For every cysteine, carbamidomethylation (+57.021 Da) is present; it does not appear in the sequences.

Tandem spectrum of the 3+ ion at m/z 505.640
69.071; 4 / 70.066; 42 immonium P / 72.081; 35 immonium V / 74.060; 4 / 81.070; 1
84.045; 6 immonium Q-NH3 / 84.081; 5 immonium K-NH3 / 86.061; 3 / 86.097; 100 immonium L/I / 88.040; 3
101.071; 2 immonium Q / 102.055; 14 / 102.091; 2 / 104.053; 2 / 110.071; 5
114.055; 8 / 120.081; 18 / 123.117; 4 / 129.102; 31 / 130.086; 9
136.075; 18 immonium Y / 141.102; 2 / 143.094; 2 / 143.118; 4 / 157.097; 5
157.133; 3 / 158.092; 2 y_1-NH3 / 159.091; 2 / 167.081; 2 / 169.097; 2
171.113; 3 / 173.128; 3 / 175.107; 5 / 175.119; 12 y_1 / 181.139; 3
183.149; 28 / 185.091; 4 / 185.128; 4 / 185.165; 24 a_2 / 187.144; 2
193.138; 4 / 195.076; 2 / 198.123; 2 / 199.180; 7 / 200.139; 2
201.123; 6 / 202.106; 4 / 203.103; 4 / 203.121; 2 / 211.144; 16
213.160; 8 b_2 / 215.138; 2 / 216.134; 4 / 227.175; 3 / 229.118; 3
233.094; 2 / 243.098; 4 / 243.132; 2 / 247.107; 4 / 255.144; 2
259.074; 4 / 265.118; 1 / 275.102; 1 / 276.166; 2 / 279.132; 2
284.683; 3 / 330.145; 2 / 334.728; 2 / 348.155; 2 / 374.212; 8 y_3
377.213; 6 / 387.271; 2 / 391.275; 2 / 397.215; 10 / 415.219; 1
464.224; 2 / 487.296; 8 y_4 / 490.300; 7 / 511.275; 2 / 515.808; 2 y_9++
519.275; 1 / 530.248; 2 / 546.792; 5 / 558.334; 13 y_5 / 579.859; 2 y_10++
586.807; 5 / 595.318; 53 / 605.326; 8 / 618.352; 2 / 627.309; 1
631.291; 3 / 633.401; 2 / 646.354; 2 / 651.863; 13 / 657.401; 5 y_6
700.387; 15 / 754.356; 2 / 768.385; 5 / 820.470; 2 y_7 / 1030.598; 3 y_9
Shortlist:
1. IVGSKPLYVALAQR (90%)
Measured neutral mass: 1513.898 Da | Order not fixed by the main ion series: I1-V2, G3-S4, P6-L7, A12-Q13

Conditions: Source organism: Homo sapiens. Experimental condition: strain: U2OS; material: cells; extract: membrane fraction; method: SILAC labelling, Q Exactive. The protein sample was treated with trypsin for digestion. Fragmentation used: HCD.